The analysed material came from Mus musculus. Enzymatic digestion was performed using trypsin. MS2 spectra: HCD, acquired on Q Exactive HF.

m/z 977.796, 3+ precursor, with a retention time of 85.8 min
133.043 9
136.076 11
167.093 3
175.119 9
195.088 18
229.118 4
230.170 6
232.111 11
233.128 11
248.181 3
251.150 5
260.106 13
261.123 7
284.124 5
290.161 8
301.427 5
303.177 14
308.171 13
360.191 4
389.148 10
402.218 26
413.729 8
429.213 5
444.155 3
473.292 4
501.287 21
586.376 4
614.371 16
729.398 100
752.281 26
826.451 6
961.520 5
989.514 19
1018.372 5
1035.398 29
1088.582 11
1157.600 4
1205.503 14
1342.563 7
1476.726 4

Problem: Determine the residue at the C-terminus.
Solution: R (arginine).

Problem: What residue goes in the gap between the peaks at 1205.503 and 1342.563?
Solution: A gap of 137.060 fits histidine (H), residue mass 137.059.

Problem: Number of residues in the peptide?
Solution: The peptide has 23 residues.

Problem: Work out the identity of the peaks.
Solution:
  133.04 imm(C(cam))
  136.08 imm(Y)
  167.09 HG-CO internal
  175.12 y1
  195.09 HG internal
  229.12 ID internal
  230.17 cleaved tag
  232.11 VC[+57.0215]-CO internal
  233.13 PY-CO internal
  251.15 IH internal
  260.11 VC[+57.0215] internal
  261.12 PY internal
  284.12 PAD internal
  303.18 y2
  308.17 IHG internal
  360.19 PYV internal
  389.15 C[+57.0215]VE internal
  402.22 b2
  444.16 PADC[+57.0215] internal
  473.29 a3
  501.29 b3
  586.38 a4
  614.37 b4
  729.40 b5
  752.28 y5
  826.45 b6
  961.52 a7
  989.51 b7
  1018.37 y8-NH3
  1035.40 y8
  1088.58 b8
  1205.50 y10
  1342.56 y11
  1476.73 b11

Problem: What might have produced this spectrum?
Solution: [+229.1629]-GDVIDPYVC[+57.0215]VEIHGIPADC[+57.0215]C[+57.0215]EQR
Confidence in the match: 99%
Lower-ranked matches: none close